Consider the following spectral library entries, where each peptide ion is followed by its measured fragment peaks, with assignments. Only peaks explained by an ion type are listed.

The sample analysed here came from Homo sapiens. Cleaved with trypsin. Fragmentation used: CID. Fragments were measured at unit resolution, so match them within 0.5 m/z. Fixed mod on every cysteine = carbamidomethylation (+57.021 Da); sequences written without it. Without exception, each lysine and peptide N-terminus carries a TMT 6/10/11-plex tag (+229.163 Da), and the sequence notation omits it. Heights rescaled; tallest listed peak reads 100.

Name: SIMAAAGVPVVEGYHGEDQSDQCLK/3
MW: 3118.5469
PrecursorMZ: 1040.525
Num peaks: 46
376.22 17 y1
402.13 8 a2
430.31 7 b2
489.19 6 y2
561.16 15 b3
562.18 5 b3 13C
649.25 11 y3
703.25 25 b5
704.35 10 b5 13C
760.29 10 y4-NH3
773.32 24 y11++
774.26 31 b6
775.38 14 b6 13C
777.32 36 y4
778.37 20 y4 13C
831.30 43 b7
832.29 18 b7 13C
856.57 20 b15++
883.80 16 y13++
892.31 6 y5
930.48 100 b8
931.55 57 b8 13C
947.93 6 y14++
949.49 25 b17++
979.29 12 y6
997.49 12 y15++
1007.31 44 b18++
1071.17 7 b19++
1090.35 8 y7-NH3
1096.00 33 y17++
1107.52 27 y7
1108.61 15 y7 13C
1126.56 8 b10
1127.65 5 b10 13C
1172.26 20 b21++
1222.53 11 y8
1223.41 10 y8 13C
1225.64 5 b11
1346.12 11 y23++
1351.63 5 y9
1354.72 9 b12
1408.61 40 y10
1409.65 37 y10 13C
1545.72 13 y11
1546.80 9 y11 13C
1574.83 10 b14
Reliability: 99%

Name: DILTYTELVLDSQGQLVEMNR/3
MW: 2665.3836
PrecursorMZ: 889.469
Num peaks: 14
289.16 13 y2
549.12 100 y4
550.00 33 y4 13C
571.35 15 b3
648.19 47 y5
672.21 21 b4
761.24 19 y6
797.02 14 b12++
1010.19 71 b16++
1059.71 26 b17++
1161.67 18 y20++
1178.61 30 b8
1276.48 12 y11
1277.60 38 b9
Reliability: 99%

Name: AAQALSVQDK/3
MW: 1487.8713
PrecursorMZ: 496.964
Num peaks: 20
310.48 13 y3++
343.04 11 b5++
359.99 11 y4++
376.39 27 y1
377.41 28 b6-H2O++
386.49 11 b6++
403.49 9 y5++
426.94 100 b7-H2O++
435.93 12 b7++
473.30 2 y2-H2O
557.46 9 b9++
571.30 7 b4
572.28 2 b4 13C
619.45 53 y3
684.30 14 b5
685.49 3 b5 13C
718.31 2 y4
771.31 10 b6
772.37 2 b6 13C
870.62 10 b7
Reliability: 99%

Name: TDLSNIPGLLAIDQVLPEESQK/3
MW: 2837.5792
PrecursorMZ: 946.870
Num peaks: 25
376.18 5 y1
377.10 1 y1 13C
473.85 6 y6++
504.35 3 y2
530.44 3 y7++
591.27 9 y3
592.32 2 y3 13C
663.05 8 b11++
719.29 6 b12++
720.20 10 y4
721.24 2 y4 13C
760.23 2 b5
873.36 24 b6
874.42 14 b6 13C
890.83 100 b15++
929.39 9 y6-NH3
930.48 2 y6-NH3 13C
983.73 2 y16++
1059.42 19 y7
1141.46 3 y8-NH3
1158.65 3 y8
1159.47 1 y8 13C
1253.62 4 b10
1324.65 2 b11
1893.01 1 b16
Reliability: 99%

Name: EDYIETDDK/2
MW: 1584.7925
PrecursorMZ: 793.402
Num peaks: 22
331.16 9 a1
359.26 13 b1 or y1-NH3
376.25 58 y1
377.25 12 y1 13C
473.23 7 y2-H2O
474.22 65 b2
491.23 41 y2
606.16 7 y3
609.15 9 a3
637.11 17 b3
707.19 18 y4
784.50 100 precursor-H2O++
836.21 16 y5
879.21 20 b5
949.34 13 y6
1095.45 50 b7
1096.57 12 b7 13C
1112.45 43 y7
1113.55 8 y7 13C
1210.46 47 b8
1211.51 16 b8 13C
1227.53 8 y8
Reliability: 99%